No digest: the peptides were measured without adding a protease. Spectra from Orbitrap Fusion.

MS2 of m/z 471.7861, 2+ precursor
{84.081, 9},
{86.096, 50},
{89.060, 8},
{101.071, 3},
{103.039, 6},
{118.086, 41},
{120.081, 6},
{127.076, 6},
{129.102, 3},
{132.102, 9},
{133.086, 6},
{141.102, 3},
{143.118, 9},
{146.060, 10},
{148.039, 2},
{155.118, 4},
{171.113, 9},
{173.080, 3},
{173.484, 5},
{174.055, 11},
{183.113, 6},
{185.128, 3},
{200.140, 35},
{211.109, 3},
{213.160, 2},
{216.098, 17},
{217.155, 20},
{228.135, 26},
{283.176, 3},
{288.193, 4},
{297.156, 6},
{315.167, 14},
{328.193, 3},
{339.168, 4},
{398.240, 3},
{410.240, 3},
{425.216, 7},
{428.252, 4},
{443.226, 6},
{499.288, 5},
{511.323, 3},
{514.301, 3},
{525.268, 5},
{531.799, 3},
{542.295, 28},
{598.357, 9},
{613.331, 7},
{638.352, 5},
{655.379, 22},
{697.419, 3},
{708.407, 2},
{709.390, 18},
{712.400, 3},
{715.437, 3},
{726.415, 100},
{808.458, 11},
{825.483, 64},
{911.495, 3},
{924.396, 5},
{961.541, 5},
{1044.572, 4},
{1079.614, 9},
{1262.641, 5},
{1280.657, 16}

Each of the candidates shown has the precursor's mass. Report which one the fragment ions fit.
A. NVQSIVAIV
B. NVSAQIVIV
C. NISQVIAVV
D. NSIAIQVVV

The peptide is NISQVIAVV (C). Match counts for b and y ions: 4 for A, 4 for B, 11 for C and 6 for D.

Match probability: 0.99
Fragment matches:
| m/z | ion |
|---|---|
| 726.42 | b7 |
| 825.48 | b8 |
| 86.10 | imm. L/I |
| 118.09 | y1 |
| 200.14 | a2 |
| 542.30 | b5 |
| 228.14 | b2 |
| 655.38 | b6 |
| 217.16 | y2 |
| 709.39 | b7-NH3 |
| 216.10 | int(SQ) |
| 315.17 | b3 |
| 808.46 | b8-NH3 |
| 143.12 | int(AV-CO) |
| 171.11 | int(AV) |
| 425.22 | b4-H2O |
| 297.16 | b3-H2O |
| 443.23 | b4 |
| 638.35 | b6-NH3 |
| 525.27 | b5-NH3 |
| 428.25 | int(ISQV) |
| 288.19 | y3 |
| 101.07 | imm. Q |
| 185.13 | int(IA) |
| 697.42 | y7-H2O |
| 211.11 | b2-NH3 |
| 514.30 | a5 |
| 715.44 | y7 |
| 708.41 | b7-H2O |
| 213.16 | int(VI) |